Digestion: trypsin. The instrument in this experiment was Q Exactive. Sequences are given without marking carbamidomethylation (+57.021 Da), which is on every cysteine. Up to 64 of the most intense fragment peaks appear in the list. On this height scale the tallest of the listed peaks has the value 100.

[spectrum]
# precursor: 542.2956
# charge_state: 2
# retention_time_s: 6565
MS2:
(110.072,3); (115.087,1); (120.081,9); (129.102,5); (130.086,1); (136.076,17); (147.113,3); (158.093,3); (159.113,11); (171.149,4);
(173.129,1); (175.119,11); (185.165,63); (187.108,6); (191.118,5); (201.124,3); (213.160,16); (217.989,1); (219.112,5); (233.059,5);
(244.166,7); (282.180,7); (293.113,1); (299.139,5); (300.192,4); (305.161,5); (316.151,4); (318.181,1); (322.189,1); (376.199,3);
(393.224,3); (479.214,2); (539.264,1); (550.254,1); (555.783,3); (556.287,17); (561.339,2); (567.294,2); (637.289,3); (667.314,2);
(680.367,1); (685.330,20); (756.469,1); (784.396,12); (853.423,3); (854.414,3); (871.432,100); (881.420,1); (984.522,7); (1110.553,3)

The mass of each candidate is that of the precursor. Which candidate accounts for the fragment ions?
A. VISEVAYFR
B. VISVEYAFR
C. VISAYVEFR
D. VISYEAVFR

B

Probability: 99%
Peak labels: y7 871.432, a2 185.165, y5 685.330, Imm-Y 136.076, y4 556.287, b2 213.160, y6 784.396, y1 175.119, int. SV-CO 159.113, Imm-F 120.081, b3-H2O 282.180, y8 984.522, int. SV 187.108, int. AF 219.112, int. AF-CO 191.118, y2-NH3 305.161, int. SVE 316.151, b3 300.192, int. IS 201.124, y3 393.224, y3-NH3 376.199, y7-H2O 853.423, y1-NH3 158.093, int. SVEY 479.214, y5-H2O 667.314, int. IS-CO 173.129, int. EY 293.113, y2 322.189, y4-NH3 539.264